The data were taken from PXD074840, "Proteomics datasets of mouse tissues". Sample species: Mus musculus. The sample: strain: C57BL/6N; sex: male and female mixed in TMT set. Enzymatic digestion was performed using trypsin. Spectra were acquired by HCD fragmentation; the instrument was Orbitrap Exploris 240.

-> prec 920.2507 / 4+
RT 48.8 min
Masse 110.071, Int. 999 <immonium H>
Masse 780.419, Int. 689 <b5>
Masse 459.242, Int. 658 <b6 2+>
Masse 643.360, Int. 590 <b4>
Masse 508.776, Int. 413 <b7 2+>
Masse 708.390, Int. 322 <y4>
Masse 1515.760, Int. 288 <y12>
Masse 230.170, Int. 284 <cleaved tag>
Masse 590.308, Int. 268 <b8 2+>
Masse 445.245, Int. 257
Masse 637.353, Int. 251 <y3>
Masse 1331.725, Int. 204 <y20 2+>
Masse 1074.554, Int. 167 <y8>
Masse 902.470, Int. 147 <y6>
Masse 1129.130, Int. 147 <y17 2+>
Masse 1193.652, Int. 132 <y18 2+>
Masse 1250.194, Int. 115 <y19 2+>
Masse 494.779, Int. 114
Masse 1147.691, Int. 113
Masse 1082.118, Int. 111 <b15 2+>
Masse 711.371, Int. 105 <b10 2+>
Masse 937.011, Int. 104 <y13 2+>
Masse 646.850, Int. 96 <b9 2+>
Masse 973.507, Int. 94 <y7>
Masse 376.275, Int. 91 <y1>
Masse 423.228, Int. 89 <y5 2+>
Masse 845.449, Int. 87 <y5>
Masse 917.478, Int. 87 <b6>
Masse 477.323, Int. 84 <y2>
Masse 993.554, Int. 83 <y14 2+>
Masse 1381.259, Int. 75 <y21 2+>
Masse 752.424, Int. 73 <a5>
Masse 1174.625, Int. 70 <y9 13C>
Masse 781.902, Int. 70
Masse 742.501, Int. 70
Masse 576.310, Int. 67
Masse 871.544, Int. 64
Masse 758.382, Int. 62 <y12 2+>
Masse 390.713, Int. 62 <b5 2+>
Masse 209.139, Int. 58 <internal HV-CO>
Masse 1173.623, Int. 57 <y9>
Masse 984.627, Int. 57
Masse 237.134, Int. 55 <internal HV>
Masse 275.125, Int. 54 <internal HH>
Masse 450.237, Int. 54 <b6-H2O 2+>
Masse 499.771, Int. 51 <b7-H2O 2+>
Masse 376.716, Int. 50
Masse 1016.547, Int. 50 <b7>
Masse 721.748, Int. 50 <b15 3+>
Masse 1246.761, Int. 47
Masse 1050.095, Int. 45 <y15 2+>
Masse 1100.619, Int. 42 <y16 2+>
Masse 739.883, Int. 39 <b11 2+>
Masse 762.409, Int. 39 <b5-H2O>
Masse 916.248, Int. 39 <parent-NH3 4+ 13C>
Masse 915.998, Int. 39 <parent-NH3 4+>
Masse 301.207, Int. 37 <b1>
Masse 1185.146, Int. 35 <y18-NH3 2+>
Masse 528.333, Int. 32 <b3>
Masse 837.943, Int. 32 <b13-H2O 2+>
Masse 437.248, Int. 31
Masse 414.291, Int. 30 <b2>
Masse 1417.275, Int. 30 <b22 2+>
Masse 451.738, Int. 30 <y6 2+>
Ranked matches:
1. (tmt)-ALNDHHVYLEGTLLK(tmt)PNMVTAGHAC(cam)TK(tmt) - confident
Error: -1.4 ppm
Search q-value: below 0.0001
Taxon: Mus musculus
Neutral mass: 3676.974 Da
Order taken from the database: P16-M18